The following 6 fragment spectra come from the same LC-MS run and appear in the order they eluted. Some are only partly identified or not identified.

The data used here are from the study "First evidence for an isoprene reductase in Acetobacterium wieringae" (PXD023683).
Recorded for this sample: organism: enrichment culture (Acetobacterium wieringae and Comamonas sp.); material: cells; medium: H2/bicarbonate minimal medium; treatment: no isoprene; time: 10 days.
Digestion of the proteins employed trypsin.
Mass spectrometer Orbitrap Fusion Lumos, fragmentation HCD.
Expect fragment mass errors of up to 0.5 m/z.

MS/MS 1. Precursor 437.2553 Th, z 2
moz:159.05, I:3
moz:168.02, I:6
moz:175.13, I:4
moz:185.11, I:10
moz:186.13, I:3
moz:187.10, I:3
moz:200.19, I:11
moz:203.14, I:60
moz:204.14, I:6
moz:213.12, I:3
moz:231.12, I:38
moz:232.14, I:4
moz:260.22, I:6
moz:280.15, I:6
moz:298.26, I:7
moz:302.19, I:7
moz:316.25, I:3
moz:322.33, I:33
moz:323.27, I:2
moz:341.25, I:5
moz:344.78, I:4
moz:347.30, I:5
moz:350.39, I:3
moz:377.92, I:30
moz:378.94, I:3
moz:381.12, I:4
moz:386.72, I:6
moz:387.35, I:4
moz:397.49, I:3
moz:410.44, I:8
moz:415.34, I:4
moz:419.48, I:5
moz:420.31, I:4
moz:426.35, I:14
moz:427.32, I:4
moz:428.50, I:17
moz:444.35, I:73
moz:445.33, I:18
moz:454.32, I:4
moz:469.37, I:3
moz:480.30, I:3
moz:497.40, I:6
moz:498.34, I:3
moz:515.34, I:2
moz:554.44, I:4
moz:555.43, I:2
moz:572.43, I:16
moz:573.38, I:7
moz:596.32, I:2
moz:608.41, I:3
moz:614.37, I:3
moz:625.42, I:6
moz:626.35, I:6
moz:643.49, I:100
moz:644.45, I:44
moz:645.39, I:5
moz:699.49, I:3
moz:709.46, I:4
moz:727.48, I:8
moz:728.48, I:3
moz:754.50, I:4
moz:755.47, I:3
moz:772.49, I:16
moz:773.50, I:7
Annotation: 260.22 -> y2 | 347.30 -> y3 | 444.35 -> y4 | 572.43 -> y5 | 643.49 -> y6 | 322.33 -> y6++ | 772.49 -> y7 | 231.12 -> b2 | 302.19 -> b3 | 614.37 -> b6 | 727.48 -> b7 | 426.35 -> y4-H2O | 554.44 -> y5-H2O | 625.42 -> y6-H2O | 754.50 -> y7-H2O | 377.92 -> y7-H2O++ | 213.12 -> b2-H2O | 596.32 -> b6-H2O | 709.46 -> b7-H2O | 203.14 -> a2 | 699.49 -> a7 | 428.50 -> precursor-H2O++ | 445.33 -> y4 iso1 | 573.38 -> y5 iso1 | 644.45 -> y6 iso1 | 728.48 -> b7 iso1 | 773.50 -> y7 iso1
Proposed peptide: TEAKPSLK (prob. 0.98)
Mods: none
Stretches of unproven order: none

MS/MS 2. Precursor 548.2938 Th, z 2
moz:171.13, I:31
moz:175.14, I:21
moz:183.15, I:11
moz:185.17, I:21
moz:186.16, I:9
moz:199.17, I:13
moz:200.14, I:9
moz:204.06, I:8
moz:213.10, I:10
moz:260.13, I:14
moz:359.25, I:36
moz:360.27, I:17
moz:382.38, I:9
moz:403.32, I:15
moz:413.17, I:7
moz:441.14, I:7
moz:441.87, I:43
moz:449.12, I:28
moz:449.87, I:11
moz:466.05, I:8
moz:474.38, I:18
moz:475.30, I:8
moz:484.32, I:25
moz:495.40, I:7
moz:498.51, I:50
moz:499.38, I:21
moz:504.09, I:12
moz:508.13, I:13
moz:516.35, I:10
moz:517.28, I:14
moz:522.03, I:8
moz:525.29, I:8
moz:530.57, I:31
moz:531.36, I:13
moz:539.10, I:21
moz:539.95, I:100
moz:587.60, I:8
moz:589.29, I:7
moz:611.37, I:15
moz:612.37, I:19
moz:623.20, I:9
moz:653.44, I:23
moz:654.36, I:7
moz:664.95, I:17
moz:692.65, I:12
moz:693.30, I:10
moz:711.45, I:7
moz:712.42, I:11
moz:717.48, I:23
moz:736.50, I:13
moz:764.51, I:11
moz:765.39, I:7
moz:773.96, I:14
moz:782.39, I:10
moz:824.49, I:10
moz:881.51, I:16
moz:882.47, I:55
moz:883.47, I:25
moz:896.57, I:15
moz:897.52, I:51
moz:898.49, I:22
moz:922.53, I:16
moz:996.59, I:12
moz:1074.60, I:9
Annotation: 175.14 -> y1 | 359.25 -> y3 | 474.38 -> y4 | 782.39 -> y7 | 897.52 -> y8 | 996.59 -> y9 | 199.17 -> b2 | 525.29 -> b5 | 171.13 -> a2 | 898.49 -> y8 iso1
Proposed peptide: VVDNPPDALR (prob. 0.90)
Mods: none
Stretches of unproven order: N4-P5, A8-L9

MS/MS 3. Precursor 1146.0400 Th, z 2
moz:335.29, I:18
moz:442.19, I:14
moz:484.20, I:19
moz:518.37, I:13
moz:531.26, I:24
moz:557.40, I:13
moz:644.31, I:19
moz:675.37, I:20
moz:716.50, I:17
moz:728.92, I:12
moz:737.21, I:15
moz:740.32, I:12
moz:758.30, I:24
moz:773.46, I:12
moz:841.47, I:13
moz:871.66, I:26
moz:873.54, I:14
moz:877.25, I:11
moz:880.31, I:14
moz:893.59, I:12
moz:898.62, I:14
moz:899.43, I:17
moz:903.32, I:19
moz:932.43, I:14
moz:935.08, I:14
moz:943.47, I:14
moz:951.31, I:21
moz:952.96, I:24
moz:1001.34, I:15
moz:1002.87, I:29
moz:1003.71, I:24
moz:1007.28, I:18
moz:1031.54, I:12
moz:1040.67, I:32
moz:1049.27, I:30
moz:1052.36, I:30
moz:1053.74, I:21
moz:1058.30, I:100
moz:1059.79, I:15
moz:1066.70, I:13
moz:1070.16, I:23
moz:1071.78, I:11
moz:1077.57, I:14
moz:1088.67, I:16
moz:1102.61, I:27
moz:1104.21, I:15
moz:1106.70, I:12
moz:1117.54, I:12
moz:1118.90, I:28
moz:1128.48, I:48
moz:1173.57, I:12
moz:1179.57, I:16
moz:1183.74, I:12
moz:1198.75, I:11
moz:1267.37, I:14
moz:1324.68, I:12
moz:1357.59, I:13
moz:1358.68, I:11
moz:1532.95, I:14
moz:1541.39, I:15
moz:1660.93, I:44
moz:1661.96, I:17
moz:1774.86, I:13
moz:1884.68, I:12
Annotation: -
Proposed peptide: no reliable match

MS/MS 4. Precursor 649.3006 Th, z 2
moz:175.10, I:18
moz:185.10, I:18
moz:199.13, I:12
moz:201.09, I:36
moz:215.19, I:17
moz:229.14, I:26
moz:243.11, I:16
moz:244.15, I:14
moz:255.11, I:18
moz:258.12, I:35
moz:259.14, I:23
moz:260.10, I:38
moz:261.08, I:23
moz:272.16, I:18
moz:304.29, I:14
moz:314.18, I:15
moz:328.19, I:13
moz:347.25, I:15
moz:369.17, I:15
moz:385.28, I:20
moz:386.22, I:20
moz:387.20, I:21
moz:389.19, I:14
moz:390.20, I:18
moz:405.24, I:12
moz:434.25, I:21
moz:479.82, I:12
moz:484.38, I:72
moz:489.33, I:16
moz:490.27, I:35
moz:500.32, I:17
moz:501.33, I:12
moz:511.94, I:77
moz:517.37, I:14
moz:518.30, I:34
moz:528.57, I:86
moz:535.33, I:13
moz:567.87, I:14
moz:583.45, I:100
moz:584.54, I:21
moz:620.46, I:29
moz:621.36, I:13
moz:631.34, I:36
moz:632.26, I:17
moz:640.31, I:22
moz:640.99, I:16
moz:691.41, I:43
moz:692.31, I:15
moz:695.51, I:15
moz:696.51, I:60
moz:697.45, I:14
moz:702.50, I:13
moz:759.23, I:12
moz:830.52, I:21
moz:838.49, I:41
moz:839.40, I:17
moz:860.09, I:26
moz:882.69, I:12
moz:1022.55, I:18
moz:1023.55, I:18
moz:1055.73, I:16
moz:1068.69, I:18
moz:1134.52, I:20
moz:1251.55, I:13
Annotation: -
Proposed peptide: unidentified

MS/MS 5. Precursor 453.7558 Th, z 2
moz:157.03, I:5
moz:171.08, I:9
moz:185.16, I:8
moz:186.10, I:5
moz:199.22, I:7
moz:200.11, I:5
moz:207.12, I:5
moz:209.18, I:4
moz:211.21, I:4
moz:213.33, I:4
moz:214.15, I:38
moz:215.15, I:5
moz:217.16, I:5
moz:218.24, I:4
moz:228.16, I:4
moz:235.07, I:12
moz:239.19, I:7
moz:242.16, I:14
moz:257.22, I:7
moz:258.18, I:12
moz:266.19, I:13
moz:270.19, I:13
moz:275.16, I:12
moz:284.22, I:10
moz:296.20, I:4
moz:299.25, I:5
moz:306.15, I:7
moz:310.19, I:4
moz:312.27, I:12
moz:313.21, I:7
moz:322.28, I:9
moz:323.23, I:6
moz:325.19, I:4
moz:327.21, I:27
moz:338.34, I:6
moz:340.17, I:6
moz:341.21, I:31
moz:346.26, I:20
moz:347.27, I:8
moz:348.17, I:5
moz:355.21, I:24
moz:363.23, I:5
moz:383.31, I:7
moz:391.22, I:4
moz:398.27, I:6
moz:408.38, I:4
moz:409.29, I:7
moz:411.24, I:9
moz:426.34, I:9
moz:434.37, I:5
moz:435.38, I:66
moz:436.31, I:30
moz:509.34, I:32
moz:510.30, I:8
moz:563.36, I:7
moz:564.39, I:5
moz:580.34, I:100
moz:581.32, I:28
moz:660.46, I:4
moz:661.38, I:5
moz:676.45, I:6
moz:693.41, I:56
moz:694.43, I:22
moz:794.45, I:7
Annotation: -
Proposed peptide: no confident match

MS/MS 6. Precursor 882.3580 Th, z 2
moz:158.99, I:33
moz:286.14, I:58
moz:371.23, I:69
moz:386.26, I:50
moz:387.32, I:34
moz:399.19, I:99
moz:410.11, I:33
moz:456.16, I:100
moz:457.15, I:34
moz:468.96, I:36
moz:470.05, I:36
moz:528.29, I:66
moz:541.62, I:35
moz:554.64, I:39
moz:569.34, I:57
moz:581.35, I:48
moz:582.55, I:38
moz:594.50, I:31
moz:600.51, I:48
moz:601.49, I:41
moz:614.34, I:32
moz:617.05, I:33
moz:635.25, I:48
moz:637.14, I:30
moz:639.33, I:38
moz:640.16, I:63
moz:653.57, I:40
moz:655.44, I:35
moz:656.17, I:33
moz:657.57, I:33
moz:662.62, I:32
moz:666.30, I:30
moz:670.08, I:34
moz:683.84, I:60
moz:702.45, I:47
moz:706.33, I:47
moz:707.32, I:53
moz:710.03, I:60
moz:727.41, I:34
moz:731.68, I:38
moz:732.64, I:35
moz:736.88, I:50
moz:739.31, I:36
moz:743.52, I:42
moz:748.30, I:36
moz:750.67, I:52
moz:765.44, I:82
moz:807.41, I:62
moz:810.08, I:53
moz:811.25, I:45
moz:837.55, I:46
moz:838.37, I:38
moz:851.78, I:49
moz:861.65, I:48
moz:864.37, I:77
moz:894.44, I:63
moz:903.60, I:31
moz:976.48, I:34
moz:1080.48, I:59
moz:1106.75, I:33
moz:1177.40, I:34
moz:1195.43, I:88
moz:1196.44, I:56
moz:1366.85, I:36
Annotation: -
Proposed peptide: unknown